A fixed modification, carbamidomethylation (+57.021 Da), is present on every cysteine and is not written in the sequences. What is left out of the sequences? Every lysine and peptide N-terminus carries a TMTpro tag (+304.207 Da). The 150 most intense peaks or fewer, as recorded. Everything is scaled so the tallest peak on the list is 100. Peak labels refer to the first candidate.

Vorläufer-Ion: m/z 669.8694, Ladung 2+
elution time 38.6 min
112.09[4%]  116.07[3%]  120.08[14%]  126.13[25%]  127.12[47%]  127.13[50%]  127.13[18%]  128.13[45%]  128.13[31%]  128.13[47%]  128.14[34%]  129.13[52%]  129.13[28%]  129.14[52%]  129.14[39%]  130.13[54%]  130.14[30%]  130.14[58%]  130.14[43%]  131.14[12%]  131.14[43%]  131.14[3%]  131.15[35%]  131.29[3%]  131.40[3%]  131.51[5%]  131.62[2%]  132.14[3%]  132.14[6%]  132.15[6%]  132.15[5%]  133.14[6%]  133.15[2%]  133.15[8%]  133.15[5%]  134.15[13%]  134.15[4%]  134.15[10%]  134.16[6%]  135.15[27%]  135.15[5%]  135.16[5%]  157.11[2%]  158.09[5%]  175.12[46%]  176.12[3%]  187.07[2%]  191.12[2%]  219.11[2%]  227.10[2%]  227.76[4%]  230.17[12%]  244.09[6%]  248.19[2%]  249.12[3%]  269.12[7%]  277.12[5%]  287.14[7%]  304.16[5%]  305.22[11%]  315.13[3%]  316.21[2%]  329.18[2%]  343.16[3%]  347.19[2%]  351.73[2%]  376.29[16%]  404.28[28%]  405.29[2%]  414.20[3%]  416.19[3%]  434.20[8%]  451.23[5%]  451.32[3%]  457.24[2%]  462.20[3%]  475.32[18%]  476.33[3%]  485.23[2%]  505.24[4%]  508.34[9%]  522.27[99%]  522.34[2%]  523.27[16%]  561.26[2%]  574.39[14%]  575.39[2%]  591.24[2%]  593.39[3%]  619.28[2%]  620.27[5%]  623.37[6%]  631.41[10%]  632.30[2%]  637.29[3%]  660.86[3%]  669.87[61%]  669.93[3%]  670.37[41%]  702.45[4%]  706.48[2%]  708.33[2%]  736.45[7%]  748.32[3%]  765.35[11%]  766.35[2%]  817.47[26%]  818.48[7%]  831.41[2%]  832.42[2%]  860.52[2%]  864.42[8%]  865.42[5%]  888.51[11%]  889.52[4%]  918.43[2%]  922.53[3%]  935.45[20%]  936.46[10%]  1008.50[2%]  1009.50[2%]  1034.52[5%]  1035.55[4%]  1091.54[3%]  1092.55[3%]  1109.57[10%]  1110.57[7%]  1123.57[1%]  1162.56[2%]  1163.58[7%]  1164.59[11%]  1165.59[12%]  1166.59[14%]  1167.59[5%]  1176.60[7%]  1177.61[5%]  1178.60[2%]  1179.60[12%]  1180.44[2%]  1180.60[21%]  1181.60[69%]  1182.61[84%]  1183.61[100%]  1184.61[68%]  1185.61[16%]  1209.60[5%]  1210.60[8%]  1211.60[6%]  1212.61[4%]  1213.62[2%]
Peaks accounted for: y1 at 175.12 | y2 at 304.16 | y3 at 451.23 | y4 at 522.27 | y5 at 637.29 | y6 at 708.33 | y7 at 765.35 | y8 at 864.42 | y9 at 935.45 | b1 at 404.28 | b2 at 475.32 | b3 at 574.39 | b4 at 631.41 | b5 at 702.45 | b6 at 817.47 | b7 at 888.51 | y1-H2O at 157.11 | y1-NH3 at 158.09 | y2-NH3 at 287.14 | y3-NH3 at 434.20 | y4-NH3 at 505.24 | y5-H2O at 619.28 | y5-NH3 at 620.27 | y7-NH3 at 748.32 | y9-NH3 at 918.43 | a1 at 376.29 | a7 at 860.52 | precursor-H2O++ at 660.86 | precursor++ at 669.87 | int AD at 187.07 | int AF-CO at 191.12 | int AF at 219.11 | int GAD at 244.09 | int FE-CO at 249.12 | int FE at 277.12 | int GADA at 315.13 | int VGAD at 343.16 | imm. R-NH3 at 112.09 | imm. F at 120.08 | intact tag at 305.22 | reporter ion at 126.13 | reporter ion at 127.12 | reporter ion at 127.13 | reporter ion at 127.13 | reporter ion at 128.13 | reporter ion at 128.13 | reporter ion at 128.13 | reporter ion at 128.14 | reporter ion at 129.13 | reporter ion at 129.13 | reporter ion at 129.14 | reporter ion at 129.14 | reporter ion at 130.13 | reporter ion at 130.14 | reporter ion at 130.14 | reporter ion at 130.14 | reporter ion at 131.14 | reporter ion at 131.14 | reporter ion at 131.14 | reporter ion at 131.15 | reporter ion at 132.14 | reporter ion at 132.14 | reporter ion at 132.15 | reporter ion at 132.15 | reporter ion at 133.14 | reporter ion at 133.15 | reporter ion at 133.15 | reporter ion at 133.15 | reporter ion at 134.15 | reporter ion at 134.15 | reporter ion at 134.15 | reporter ion at 134.16 | reporter ion at 135.15 | reporter ion at 135.15 | reporter ion at 135.16 | y1 13C at 176.12 | b1 13C at 405.29 | b2 13C at 476.33 | y4 13C at 523.27 | b3 13C at 575.39 | precursor++ 13C at 670.37 | y7 13C at 766.35 | b6 13C at 818.48 | y8 13C at 865.42 | b7 13C at 889.52 | y9 13C at 936.46
Plausible peptides:
1. VAVGADAFER | 0.99
Monoisotopic mass: 1337.7264 Da
Mass error: -1.6 ppm
Matched intensity: 70%
Backbone bonds with an ion: 9 of 9
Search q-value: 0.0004
Source protein: Matrix remodeling-associated protein 8 (MXRA8, Q9BRK3)
Position in protein: 243-252
Neutral mass: 1337.724 Da

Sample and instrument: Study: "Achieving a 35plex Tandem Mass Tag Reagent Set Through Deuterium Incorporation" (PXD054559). Sampled organism(s): Homo sapiens. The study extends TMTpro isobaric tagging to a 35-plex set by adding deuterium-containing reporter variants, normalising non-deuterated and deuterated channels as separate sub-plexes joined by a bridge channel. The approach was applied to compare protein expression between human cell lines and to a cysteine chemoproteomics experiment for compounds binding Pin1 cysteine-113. Conditions of this sample: material: cells. Cleavage enzyme: trypsin. The fragments were produced by HCD.